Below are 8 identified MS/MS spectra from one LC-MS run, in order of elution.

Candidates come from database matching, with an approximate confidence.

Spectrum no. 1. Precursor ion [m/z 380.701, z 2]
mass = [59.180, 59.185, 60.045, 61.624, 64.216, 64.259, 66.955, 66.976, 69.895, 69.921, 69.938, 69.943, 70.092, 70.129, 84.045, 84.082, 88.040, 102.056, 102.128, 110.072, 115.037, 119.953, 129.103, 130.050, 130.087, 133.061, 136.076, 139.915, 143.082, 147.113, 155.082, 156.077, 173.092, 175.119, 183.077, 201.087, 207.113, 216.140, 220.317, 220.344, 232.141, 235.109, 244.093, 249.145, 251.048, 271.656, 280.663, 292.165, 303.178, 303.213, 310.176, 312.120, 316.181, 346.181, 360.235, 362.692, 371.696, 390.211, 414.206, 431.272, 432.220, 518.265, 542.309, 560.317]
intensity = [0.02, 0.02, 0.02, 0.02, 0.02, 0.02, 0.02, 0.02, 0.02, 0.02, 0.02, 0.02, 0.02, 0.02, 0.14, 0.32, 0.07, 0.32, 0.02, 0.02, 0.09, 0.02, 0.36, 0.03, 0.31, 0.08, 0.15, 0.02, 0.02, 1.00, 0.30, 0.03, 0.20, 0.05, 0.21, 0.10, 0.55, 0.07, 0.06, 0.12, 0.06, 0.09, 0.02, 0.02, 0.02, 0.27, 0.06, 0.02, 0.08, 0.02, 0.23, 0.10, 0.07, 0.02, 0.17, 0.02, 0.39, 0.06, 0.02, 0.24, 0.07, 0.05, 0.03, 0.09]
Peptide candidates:
1) EAEAGRK (prob. 99%)
Explained peaks: y1 +K 147.113 | y2 +R 303.213 | y3 +G 360.235 | y4 +A 431.272 | y4^2 216.140 | y5 +E 560.317 | y5^2 280.663 | y6^2 +A 316.181 | b2 +EA 201.087 | y1-H2O 129.103 | y1-NH3 130.087 | y5-H2O 542.309 | y5-H2O^2 271.656 | b2-H2O 183.077 | b3-H2O 312.120 | a1 102.056 | a2 173.092 | precursor-H2O^2 371.696 | Imm-E-H2O 84.045 | Imm-K-NH3 84.082

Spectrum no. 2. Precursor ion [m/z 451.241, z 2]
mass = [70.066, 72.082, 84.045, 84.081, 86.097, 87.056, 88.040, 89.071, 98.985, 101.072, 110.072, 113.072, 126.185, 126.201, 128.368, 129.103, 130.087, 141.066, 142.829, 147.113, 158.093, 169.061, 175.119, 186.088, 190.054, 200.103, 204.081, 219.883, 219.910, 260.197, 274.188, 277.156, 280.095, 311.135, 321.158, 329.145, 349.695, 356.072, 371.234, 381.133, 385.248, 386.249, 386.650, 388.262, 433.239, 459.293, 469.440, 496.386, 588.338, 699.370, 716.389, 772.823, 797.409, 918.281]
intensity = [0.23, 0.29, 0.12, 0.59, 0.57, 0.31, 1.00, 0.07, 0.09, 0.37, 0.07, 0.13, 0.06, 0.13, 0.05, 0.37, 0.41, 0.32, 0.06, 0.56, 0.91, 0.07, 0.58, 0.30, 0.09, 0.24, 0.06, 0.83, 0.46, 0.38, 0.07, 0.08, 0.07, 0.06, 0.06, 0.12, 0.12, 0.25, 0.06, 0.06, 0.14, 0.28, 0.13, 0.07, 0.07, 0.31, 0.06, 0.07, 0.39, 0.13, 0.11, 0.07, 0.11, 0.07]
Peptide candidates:
1) NAQEAQLK (prob. 99%)
Explained peaks: y1 +K 147.113 | y2 +L 260.197 | y3 +Q 388.262 | y4 +A 459.293 | y5 +E 588.338 | y6 +Q 716.389 | b2 +NA 186.088 | y1-H2O 129.103 | y1-NH3 130.087 | y3-NH3 371.234 | y6-NH3 699.370 | y6-H2O^2 349.695 | b2-NH3 169.061 | a1 87.056 | a2 158.093 | int. AQE-H2O 311.135 | int. AQE 329.145 | Imm-E-H2O 84.045 | Imm-K-NH3 84.081 | Imm-L/I 86.097 | Imm-Q 101.072

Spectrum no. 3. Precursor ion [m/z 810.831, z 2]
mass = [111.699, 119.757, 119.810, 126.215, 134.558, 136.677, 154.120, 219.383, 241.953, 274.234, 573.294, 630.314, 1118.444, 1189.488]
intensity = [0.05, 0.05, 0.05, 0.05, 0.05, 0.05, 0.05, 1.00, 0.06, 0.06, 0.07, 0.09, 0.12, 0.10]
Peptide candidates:
1) TDNTAEDDEGPAEEK (prob. 90%)
Explained peaks: y5 573.294 | y6 +G 630.314 | y10 1118.444 | y11 +A 1189.488

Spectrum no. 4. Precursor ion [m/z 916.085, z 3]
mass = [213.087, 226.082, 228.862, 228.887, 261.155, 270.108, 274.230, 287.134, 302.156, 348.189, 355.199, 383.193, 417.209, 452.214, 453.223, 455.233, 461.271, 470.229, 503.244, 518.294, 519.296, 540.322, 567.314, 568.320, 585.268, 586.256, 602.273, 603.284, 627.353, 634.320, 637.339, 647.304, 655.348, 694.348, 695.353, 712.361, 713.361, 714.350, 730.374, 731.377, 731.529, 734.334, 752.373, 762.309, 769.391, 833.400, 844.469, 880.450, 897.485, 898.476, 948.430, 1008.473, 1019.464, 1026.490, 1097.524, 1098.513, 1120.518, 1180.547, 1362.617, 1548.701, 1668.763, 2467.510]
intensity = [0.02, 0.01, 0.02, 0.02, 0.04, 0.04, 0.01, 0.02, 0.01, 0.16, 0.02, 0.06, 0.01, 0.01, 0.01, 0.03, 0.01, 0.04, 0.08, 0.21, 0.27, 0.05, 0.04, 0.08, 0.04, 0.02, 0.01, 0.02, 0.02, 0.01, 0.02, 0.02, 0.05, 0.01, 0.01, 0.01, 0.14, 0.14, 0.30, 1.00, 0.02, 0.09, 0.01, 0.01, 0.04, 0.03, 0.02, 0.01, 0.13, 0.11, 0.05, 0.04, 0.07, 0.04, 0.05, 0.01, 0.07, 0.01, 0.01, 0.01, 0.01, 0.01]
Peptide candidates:
1) LLGHGSESSSAATGENQTADVSGSPSGDK (prob. 90%)
Explained peaks: y5 503.244 | y7 +GS 647.304 | y8 +S 734.334 | y9 +V 833.400 | y9^2 417.209 | y10 +D 948.430 | y11 +A 1019.464 | y12 +T 1120.518 | y14 +NQ 1362.617 | y16 +GE 1548.701 | b7 694.348 | b11 1026.490 | b12 +A 1097.524 | y6-NH3^2 287.134 | b11-H2O 1008.473 | b13-H2O 1180.547

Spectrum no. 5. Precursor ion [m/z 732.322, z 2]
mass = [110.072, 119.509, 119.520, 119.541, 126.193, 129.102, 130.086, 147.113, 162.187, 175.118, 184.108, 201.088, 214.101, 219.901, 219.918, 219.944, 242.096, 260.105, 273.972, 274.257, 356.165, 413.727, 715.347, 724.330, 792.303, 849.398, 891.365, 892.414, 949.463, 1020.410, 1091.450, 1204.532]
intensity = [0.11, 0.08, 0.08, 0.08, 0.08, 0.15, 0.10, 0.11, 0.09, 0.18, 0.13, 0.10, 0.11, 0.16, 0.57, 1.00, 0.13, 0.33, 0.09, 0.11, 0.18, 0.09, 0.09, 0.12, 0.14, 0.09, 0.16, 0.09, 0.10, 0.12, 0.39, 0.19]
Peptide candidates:
1) QMIAEVDEDNDGK (prob. 99%)
Explained peaks: y1 +K 147.113 | y7 792.303 | y8 +V 891.365 | y9 +E 1020.410 | y10 +A 1091.450 | y11 +I 1204.532 | b2 +QM 260.105 | y1-H2O 129.102 | y1-NH3 130.086 | b2-H2O 242.096 | b3-NH3 356.165

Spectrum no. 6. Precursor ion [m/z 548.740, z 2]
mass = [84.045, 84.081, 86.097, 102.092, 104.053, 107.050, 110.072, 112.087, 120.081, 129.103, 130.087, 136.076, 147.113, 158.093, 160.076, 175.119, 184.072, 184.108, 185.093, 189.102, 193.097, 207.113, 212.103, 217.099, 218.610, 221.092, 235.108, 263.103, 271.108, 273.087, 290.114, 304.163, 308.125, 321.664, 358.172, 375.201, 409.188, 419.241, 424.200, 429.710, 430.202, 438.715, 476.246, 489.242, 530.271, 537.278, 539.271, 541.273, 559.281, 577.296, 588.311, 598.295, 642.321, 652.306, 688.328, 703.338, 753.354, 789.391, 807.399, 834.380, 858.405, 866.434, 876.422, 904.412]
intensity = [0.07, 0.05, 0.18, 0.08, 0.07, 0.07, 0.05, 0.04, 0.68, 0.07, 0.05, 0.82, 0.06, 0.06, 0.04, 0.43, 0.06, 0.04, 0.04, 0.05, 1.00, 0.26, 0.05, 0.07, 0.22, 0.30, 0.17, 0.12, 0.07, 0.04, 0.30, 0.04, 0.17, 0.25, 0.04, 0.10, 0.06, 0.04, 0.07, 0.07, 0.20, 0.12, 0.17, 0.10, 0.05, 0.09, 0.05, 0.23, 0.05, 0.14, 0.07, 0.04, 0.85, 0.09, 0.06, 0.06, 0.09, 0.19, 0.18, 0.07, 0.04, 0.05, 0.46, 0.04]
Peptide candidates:
1) FDMDVGNNGK (prob. 85%)
Explained peaks: y1 +K 147.113 | y5 489.242 | y6 +V 588.311 | y7 +D 703.338 | y8 +M 834.380 | b2 +FD 263.103 | y1-H2O 129.103 | y1-NH3 130.087 | a2 235.108 | Imm-K-NH3 84.081 | Imm-M 104.053 | Imm-F 120.081

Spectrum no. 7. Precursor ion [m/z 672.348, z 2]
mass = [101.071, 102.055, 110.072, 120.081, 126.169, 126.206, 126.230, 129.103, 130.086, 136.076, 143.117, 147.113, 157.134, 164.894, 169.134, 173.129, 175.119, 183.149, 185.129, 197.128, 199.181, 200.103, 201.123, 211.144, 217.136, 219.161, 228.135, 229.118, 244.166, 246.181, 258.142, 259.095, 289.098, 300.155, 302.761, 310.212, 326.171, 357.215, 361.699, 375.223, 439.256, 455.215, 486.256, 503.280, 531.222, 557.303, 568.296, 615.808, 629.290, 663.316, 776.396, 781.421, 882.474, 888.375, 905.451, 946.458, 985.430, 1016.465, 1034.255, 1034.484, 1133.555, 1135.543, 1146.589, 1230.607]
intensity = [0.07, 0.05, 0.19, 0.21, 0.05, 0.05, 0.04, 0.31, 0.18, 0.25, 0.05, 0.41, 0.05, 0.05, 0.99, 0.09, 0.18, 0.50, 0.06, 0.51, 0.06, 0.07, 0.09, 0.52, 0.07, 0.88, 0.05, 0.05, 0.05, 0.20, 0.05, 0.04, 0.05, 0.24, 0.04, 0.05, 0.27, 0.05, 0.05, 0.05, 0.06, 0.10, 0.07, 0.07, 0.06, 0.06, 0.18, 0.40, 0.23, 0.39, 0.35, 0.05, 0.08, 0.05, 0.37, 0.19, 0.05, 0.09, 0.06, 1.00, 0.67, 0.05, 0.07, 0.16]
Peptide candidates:
1) LPVEELC[Carbamidomethyl]QEVK (prob. 99%)
Explained peaks: y1 +K 147.113 | y2 +V 246.181 | y3 +E 375.223 | y4 +Q 503.280 | y5 +C[Carbamidomethyl] 663.316 | y6 +L 776.396 | y7 +E 905.451 | y8 +E 1034.484 | y9 +V 1133.555 | y10 +P 1230.607 | y10^2 615.808 | b2 +LP 211.144 | b3 +V 310.212 | b4 +E 439.256 | b5 +E 568.296 | y1-H2O 129.103 | y1-NH3 130.086 | y3-H2O 357.215 | y4-NH3 486.256 | y8-H2O 1016.465 | a2 183.149 | int. PV-CO 169.134 | int. PV 197.128 | int. VE-CO 201.123 | int. VE 229.118 | int. EE 259.095 | int. C[Carbamidomethyl]Q 289.098 | int. PVE 326.171 | int. PVEE 455.215 | int. ELC[Carbamidomethyl]Q 531.222 | Imm-Q 101.071 | Imm-E 102.055

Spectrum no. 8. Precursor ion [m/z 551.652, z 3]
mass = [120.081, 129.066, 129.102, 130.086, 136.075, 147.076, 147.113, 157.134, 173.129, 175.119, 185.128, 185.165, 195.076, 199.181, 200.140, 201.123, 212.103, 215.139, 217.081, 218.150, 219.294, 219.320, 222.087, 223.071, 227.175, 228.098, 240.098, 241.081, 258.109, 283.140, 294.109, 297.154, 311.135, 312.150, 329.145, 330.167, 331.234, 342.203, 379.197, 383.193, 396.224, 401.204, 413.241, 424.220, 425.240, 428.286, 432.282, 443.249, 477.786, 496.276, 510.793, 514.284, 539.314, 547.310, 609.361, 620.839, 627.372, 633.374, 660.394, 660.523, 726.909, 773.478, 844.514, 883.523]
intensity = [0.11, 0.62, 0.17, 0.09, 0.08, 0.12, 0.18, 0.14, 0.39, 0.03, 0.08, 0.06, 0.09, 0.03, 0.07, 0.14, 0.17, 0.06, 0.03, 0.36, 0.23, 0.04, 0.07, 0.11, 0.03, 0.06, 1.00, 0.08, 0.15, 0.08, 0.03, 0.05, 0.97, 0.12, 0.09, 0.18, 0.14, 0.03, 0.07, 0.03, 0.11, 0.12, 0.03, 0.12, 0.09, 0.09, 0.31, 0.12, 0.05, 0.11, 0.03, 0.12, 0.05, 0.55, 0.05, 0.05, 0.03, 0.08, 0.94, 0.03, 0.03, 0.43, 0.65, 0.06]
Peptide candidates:
1) TVLVYGHLDVQPALK (prob. 85%)
Explained peaks: y1 +K 147.113 | y3 +AL 331.234 | y4 +P 428.286 | y8 883.523 | y9^2 +H 510.793 | y11^2 +YG 620.839 | y13^2 +LV 726.909 | b2 +TV 201.123 | y1-H2O 129.102 | y1-NH3 130.086 | a2 173.129 | Imm-Y 136.075

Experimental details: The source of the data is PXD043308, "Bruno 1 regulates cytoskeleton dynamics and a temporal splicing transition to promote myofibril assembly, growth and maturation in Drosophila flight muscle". The sample derives from Drosophila melanogaster. Recorded for this sample: material: flight muscle. Digest: trypsin. Mass spectrometer: Q Exactive HF. Fragmentation method: HCD.